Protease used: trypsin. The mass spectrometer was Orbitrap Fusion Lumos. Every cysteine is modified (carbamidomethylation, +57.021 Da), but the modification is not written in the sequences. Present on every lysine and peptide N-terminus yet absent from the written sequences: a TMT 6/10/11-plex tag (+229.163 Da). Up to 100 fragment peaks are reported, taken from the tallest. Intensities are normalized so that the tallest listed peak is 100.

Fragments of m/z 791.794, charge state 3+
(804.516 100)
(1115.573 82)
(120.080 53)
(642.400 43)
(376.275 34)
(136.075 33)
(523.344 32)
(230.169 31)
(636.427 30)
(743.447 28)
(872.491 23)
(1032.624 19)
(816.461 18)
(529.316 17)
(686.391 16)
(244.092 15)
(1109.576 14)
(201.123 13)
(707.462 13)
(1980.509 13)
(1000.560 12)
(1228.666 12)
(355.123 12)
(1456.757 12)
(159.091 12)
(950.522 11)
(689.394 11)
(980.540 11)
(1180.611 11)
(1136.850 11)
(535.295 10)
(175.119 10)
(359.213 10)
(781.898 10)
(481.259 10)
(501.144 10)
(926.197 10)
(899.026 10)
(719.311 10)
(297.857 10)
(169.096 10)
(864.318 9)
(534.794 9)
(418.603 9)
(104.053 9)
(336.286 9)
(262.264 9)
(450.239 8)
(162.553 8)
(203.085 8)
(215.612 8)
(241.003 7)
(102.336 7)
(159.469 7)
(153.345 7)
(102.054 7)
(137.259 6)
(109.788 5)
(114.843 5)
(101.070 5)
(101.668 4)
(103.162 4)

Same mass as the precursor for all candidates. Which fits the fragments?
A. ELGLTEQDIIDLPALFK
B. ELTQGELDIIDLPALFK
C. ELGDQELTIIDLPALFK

It is A, ELGLTEQDIIDLPALFK.

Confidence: 99%
What each peak is: 376.275 y1+, 523.344 y2+, 636.427 y3+, 707.462 y4+, 804.516 y5+, 1032.624 y7+, 359.213 b1+, 529.316 b3+, 642.400 b4+, 743.447 b5+, 872.491 b6+, 1115.573 b8+, 1228.666 b9+, 1456.757 b11+, 169.096 internal PA, 244.092 internal QD, 101.070 immonium Q, 102.054 immonium E, 120.080 immonium F, 230.169 tag ion